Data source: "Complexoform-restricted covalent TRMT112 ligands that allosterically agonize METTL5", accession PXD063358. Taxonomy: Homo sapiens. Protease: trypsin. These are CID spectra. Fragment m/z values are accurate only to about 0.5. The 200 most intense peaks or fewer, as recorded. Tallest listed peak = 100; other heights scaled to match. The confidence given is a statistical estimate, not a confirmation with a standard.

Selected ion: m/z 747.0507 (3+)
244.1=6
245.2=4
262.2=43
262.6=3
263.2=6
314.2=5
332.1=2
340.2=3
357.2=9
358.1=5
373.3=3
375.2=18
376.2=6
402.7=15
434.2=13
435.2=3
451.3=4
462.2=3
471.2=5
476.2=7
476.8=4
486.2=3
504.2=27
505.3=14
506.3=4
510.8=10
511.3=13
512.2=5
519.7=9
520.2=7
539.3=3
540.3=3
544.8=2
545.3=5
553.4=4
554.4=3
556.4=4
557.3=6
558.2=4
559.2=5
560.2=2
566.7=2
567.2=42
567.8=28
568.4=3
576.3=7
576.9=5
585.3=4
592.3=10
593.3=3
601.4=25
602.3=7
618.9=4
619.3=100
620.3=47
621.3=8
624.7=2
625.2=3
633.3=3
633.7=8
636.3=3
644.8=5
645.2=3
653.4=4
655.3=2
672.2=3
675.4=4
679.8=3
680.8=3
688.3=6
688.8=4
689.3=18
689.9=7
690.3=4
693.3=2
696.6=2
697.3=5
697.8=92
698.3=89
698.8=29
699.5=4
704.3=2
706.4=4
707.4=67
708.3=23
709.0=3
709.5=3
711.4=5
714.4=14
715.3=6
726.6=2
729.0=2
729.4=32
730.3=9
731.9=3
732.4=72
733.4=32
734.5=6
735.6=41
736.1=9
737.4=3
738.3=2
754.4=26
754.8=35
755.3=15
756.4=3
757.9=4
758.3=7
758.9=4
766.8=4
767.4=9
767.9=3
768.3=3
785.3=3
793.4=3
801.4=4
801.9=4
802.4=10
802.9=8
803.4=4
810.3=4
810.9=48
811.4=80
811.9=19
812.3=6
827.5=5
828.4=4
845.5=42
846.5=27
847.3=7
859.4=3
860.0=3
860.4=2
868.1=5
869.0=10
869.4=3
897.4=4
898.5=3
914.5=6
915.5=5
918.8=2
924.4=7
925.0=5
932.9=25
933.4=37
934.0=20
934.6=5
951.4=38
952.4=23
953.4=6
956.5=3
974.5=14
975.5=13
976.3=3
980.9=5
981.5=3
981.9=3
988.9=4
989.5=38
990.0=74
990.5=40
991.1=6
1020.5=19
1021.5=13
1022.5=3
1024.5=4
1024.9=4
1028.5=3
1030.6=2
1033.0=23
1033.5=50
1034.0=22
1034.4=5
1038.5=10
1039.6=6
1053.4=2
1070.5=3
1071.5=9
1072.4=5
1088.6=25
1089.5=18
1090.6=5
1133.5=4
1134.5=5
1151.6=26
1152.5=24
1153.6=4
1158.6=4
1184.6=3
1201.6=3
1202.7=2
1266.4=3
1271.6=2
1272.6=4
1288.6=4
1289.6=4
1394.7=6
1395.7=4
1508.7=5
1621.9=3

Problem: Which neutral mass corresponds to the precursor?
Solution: It is 2238.130 Da, since (m/z − 1.00728) × 3 gives that value.

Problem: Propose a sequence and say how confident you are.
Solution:
1. [TMTpro]-EASDPFSLNELLDELSR (99%)

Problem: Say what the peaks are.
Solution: 262.2 -> y2; 357.2 -> y3-H2O; 375.2 -> y3; 376.2 -> y3 13C; 402.7 -> b5^2+; 434.2 -> b1; 435.2 -> b1 13C; 504.2 -> y4; 567.2 -> b8-H2O^2+; 592.3 -> b3; 593.3 -> b3 13C; 601.4 -> y10^2+; 619.3 -> y5; 620.3 -> y5 13C; 697.8 -> b10^2+; 707.4 -> b4; 708.3 -> b4 13C; 714.4 -> y6-H2O; 732.4 -> y6; 733.4 -> y6 13C; 754.8 -> b11^2+; 767.4 -> y13^2+; 811.4 -> b12^2+; 827.5 -> y7-H2O; 845.5 -> y7; 846.5 -> y7 13C; 932.9 -> b14^2+; 951.4 -> b6; 952.4 -> b6 13C; 974.5 -> y8; 990.0 -> b15^2+; 1020.5 -> b7-H2O; 1021.5 -> b7-H2O 13C; 1033.5 -> b16^2+; 1038.5 -> b7; 1039.6 -> b7 13C; 1071.5 -> y9-NH3; 1072.4 -> y9-NH3 13C; 1088.6 -> y9; 1089.5 -> y9 13C; 1151.6 -> b8; 1152.5 -> b8 13C; 1201.6 -> y10; 1202.7 -> y10 13C; 1288.6 -> y11; 1289.6 -> y11 13C; 1394.7 -> b10; 1395.7 -> b10 13C